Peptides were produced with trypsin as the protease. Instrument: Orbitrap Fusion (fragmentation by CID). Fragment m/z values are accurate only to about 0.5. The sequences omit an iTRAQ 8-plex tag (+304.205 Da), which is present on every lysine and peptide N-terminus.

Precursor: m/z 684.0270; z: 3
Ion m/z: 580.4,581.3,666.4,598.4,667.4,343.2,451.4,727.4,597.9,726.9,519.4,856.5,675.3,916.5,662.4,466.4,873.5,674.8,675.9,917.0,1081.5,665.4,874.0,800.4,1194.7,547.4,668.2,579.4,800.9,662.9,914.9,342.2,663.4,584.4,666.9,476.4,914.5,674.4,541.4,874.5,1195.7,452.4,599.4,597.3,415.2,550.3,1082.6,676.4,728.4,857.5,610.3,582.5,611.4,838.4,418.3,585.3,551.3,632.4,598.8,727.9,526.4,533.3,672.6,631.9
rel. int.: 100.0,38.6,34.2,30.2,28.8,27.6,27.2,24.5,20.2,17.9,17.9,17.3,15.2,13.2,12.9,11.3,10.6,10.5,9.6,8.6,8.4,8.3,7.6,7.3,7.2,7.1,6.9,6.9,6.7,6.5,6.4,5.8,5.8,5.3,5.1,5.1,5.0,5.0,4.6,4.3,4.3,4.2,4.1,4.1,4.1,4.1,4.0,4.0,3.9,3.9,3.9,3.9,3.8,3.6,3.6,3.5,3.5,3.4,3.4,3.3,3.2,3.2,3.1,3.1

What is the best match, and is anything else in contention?
- IDFSADQIEEFK, confident

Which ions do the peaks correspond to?
418.3 (b1), 451.4 (y1), 452.4 (y1 13C), 533.3 (b2), 580.4 (y2-18), 581.3 (y2-18 13C), 597.9 (b8^2 or y7-18^2), 598.4 (y2), 662.4 (b9^2 or b3-18), 726.9 (b10^2), 727.4 (y3), 800.4 (b11^2), 856.5 (y4), 857.5 (y4 13C), 1081.5 (b7), 1082.6 (b7 13C), 1194.7 (b8), 1195.7 (b8 13C)

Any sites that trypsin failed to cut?
No.